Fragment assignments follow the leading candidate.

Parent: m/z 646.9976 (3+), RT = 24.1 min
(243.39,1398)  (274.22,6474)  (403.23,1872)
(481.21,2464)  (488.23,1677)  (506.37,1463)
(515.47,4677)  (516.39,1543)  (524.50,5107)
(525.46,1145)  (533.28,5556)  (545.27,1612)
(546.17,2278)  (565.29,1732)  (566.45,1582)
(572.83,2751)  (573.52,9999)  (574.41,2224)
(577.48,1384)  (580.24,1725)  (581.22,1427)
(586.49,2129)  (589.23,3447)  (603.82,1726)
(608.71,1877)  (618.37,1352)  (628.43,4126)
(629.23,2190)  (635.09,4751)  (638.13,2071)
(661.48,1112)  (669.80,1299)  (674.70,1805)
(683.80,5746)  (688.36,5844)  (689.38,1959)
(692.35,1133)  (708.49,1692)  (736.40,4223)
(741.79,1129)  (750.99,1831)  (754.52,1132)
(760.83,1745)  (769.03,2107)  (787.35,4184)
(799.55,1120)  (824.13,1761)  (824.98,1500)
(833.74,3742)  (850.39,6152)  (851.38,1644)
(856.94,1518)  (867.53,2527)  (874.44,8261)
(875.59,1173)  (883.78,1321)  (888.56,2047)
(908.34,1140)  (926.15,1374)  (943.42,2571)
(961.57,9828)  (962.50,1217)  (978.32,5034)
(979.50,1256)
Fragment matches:
| m/z | ion |
|---|---|
| 274.22 | y2+ |
| 403.23 | y3+ |
| 573.52 | y5+ |
| 688.36 | y6+ |
| 787.35 | y7+ |
| 874.44 | y8+ |
| 961.57 | y9+ |
| 545.27 | y10++ |
| 488.23 | b4+ |
| 589.23 | b5+ |
| 736.40 | b6+ |
| 850.39 | b7+ |
| 533.28 | b9++ |
| 683.80 | b12++ |
| 769.03 | b14++ |
| 833.74 | b15++ |
| 574.41 | y5+ isotope |
| 689.38 | y6+ isotope |
| 851.38 | b7+ isotope |
| 875.59 | y8+ isotope |
| 962.50 | y9+ isotope |
Candidate peptides:
1. RAEMTFNKSSVDGIEVR (0.99)
Molecular formula: C81H135N25O28S
Mass error: +4.2 ppm
Matched intensity: 51%
Cleavages seen: 11 of 16
Species: Lactiplantibacillus plantarum
Observed mass: 1937.971 Da
Residues the ladder does not order: R1-M4, G13-I14, V16-R17

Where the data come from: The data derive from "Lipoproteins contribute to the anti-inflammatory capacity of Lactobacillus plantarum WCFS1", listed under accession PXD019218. The analysed material came from Lactiplantibacillus plantarum WCFS1. Experimental condition: strain: WCFS1; material: culture supernatant proteins; medium: chemically defined medium; extract: TCA precipitation, SDS-PAGE gel slices; genotype: lgt deletion mutant; fraction: gel slice 5. Cleaved with trypsin. Acquisition details: instrument LTQ Orbitrap, fragmentation CID. Fragment m/z values are accurate only to about 0.5.